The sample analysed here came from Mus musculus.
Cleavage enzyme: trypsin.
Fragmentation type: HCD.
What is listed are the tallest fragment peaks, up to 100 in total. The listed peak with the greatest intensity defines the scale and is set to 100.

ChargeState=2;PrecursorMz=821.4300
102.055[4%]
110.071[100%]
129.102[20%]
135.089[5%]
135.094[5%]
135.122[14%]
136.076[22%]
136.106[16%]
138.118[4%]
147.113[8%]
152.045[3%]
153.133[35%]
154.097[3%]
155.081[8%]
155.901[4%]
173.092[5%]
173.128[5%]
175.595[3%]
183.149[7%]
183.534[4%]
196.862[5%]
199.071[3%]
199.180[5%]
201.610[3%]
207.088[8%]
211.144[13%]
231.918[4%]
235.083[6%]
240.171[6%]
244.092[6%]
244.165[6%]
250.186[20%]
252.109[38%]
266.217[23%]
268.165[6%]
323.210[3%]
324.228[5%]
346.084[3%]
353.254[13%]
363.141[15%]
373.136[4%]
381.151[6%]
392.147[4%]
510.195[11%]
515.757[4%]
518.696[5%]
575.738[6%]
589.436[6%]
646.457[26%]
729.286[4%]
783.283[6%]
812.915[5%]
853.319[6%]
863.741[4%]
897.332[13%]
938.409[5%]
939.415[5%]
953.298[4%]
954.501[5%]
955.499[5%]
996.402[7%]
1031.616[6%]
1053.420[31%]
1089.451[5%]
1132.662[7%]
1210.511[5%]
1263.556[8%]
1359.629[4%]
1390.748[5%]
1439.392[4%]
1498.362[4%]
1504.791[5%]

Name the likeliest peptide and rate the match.
  HNEETGDNVGPLIIK[+6.0201] - confident

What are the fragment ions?
102.055: Imm-E, 110.071: Imm-H, 135.122: y1-H2O, 136.106: y1-NH3, 153.133: y1, 155.081: internal GP, 183.149: internal PL-CO, 211.144: internal PL, 235.083: b2-NH3, 244.092: internal NE, 252.109: b2, 266.217: y2, 268.165: internal GPL, 324.228: internal PLI, 363.141: b3-H2O, 373.136: internal NEE, 381.151: b3, 392.147: b7^2, 510.195: b4, 518.696: b10-NH3^2, 575.738: b11^2, 589.436: y5, 646.457: y6, 783.283: b7, 812.915: precursor-NH3^2, 897.332: b8, 996.402: b9, 1031.616: y10, 1053.420: b10, 1132.662: y11, 1263.556: b12, 1390.748: y13, 1504.791: y14

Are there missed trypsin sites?
No missed cleavages.

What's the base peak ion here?
The identity of the m/z 110.071 peak is Imm-H: the immonium ion of histidine.

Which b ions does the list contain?
b2, b3, b4, b7, b8, b9, b10, b11 and b12.